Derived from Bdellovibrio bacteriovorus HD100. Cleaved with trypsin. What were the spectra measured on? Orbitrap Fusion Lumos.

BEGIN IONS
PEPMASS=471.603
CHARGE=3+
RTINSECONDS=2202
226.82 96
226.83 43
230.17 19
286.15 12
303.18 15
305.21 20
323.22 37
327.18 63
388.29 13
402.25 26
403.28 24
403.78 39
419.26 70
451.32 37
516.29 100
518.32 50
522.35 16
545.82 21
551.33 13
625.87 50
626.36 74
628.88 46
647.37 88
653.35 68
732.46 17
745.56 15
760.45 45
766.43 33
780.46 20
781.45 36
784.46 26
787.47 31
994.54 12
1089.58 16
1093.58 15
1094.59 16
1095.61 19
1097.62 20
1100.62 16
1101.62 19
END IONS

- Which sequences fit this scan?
  [+304.2071]-NVELHNVQR (99%)

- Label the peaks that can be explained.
    516.29 y(4)+
  647.37 b(3)+
  419.26 b(1)+
  653.35 y(5)+
  327.18 y(5)++
  518.32 b(2)+
  760.45 b(4)+
  766.43 y(6)+
  402.25 y(3)+
  305.21 tag ion
  1094.59 b(7)-NH3+ M+1
  1093.58 b(7)-NH3+
  303.18 y(2)+
  994.54 y(8)+
  286.15 y(2)-NH3+

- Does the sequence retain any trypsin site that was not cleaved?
  Missed sites: 0.

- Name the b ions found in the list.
  b1, b2, b3 and b4.